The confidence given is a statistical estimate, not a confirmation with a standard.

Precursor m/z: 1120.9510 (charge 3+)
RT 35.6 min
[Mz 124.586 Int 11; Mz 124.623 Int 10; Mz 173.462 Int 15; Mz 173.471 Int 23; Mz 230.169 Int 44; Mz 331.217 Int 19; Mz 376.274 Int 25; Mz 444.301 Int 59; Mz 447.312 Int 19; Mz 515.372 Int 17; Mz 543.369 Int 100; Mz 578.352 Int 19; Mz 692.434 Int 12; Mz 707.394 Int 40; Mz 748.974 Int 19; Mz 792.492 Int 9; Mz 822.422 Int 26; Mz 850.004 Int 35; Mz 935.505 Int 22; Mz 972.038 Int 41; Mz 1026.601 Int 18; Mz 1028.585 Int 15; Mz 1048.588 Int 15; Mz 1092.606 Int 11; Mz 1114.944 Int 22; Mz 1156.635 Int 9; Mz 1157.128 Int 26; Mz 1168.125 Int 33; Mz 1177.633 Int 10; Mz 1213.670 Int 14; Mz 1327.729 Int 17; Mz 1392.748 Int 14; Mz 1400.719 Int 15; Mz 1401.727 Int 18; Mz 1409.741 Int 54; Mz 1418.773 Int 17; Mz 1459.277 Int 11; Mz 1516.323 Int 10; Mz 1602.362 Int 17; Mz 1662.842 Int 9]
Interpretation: (+229.16)-TLVPSIADK(+229.16)ISDEDLQELLDEMAK(+229.16) - 99%
Mods: a TMT 6/10/11-plex tag on the N-terminus, a TMT 6/10/11-plex tag on K9 and a TMT 6/10/11-plex tag on K24
Formula: C139[13C]12H253N30[15N]3O49S
Calculated monoisotopic mass: 3359.8354 Da
Precursor error: -1.3 ppm
Explained intensity: 85%
Backbone bonds with an ion: 18 of 23
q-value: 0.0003
Observed mass: 3359.831 Da
What each peak is: y1 at 376.274 | y2 at 447.312 | y3 at 578.352 | y4 at 707.394 | y5 at 822.422 | y6 at 935.505 | y7 at 1048.588 | y8 at 1177.633 | y10 at 1418.773 | y12 at 1662.842 | y16++ at 1168.125 | y21++ at 1409.741 | y22++ at 1459.277 | b1 at 331.217 | b2 at 444.301 | b3 at 543.369 | b8 at 1026.601 | b9++ at 692.434 | b10++ at 748.974 | b11++ at 792.492 | b12++ at 850.004 | b14++ at 972.038 | b15++ at 1028.585 | b16++ at 1092.606 | b17++ at 1157.128 | b18++ at 1213.670 | b20++ at 1327.729 | a3 at 515.372 | p-H2O+++ at 1114.944 | intact tag at 230.169

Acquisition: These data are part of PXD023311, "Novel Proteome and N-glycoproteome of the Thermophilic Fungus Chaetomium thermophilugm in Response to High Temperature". The sample is from Thermochaetoides thermophila. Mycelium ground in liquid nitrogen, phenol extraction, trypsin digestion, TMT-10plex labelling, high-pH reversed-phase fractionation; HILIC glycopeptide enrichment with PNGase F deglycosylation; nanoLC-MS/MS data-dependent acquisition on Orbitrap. Experimental condition: strain: CGMCC 3.17990; material: mycelium; medium: CCM medium; time: 3 days growth; temperature: 30, 50 and 55 °C mixed in one TMT set; fraction: 17. Proteins were digested with trypsin. The instrument in this experiment was Q Exactive Plus; ions were fragmented by HCD.